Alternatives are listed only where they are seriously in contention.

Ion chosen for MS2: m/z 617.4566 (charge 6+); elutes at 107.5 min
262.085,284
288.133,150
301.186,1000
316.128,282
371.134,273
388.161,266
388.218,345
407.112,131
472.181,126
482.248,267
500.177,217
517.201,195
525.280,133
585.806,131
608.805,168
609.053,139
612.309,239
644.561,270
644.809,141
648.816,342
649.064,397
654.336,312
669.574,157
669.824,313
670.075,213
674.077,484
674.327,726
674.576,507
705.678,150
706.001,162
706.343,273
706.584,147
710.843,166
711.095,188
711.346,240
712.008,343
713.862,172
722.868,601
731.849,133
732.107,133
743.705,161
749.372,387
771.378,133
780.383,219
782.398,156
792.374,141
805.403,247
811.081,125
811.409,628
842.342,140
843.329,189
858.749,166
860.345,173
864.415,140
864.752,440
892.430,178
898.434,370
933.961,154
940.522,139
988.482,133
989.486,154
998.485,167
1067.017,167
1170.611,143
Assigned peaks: y3 301.186; y4 388.218; y5 525.280; y6 612.309; y9 940.522; y11 1170.611; y11++ 585.806; y12++ 654.336; y13++ 722.868; y13+++ 482.248; y14++ 780.383; y17++ 933.961; y18++ 998.485; y19++ 1067.017; y20+++ 749.372; y21+++ 782.398; y22+++ 811.409; y23+++ 864.752; y24+++ 898.434; b3 388.161; b4 517.201; b8 860.345; y13-H2O++ 713.862; y14-H2O++ 771.378; y18-H2O++ 989.486; b3-NH3 371.134; b4-NH3 500.177; b8-H2O 842.342; b8-NH3 843.329; internal TC[+57.0215] 262.085; internal WE-CO 288.133; internal WE 316.128
ID: SNWEAGNTFTC[+57.0215]SVLHEGLHN[+0.9840]HHTEKSLSHSPGK
Confidence: 0.95
Competing matches: none
Modifications: carbamidomethylation on C11 and deamidation on N20
Elemental formula: C158H235N49O53S
Error: +1.0 ppm
Matched intensity: 54%
Bond coverage: 20 of 32
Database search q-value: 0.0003
Precursor neutral mass: 3698.696 Da

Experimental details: Species listed for the study: Homo sapiens and Mus musculus. Protease for the digest: trypsin. Instrument | Q Exactive.